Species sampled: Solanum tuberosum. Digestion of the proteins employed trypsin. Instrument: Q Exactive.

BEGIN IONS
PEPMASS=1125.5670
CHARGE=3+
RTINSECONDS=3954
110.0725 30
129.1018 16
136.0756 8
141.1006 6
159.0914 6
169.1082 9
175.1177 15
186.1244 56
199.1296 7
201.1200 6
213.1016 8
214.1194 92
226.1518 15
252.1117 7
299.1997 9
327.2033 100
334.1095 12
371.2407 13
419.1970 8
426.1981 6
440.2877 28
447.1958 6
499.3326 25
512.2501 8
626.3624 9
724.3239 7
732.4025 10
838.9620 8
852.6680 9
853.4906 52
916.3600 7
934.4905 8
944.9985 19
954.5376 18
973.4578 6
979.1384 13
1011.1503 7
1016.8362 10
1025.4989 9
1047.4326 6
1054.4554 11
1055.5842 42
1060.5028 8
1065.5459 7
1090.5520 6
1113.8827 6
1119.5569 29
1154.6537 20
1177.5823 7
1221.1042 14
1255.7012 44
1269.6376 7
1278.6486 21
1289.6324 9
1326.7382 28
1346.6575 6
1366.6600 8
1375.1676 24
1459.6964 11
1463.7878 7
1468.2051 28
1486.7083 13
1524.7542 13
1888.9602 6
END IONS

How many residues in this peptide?
The peptide has 31 residues.

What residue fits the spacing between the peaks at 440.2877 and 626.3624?
The gap equals 186.0747 and corresponds to tryptophan (W), which has a residue mass of 186.0793.

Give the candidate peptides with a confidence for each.
- NVIIWGNHSSSQYPDVNHATVTTPAGEKPVR, secure, 99%

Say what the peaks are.
110.0725 -> immonium H, 136.0756 -> immonium Y, 159.0914 -> immonium W, 175.1177 -> y1, 186.1244 -> y3++, 214.1194 -> b2, 252.1117 -> internal NH, 327.2033 -> b3, 371.2407 -> y3, 426.1981 -> internal PDVN, 440.2877 -> b4, 499.3326 -> y4, 626.3624 -> b5, 732.4025 -> y14++, 838.9620 -> y16++, 853.4906 -> y8, 934.4905 -> b8, 944.9985 -> y18++, 954.5376 -> y9, 1016.8362 -> y28+++, 1055.5842 -> y10, 1060.5028 -> b19++, 1090.5520 -> y20++, 1119.5569 -> parent-H2O+++, 1154.6537 -> y11, 1177.5823 -> y22++, 1221.1042 -> y23++, 1255.7012 -> y12, 1289.6324 -> y24++, 1326.7382 -> y13, 1346.6575 -> y25++, 1366.6600 -> y26-NH3++, 1375.1676 -> y26++, 1459.6964 -> y27-NH3++, 1463.7878 -> y14, 1468.2051 -> y27++, 1486.7083 -> b13, 1524.7542 -> y28++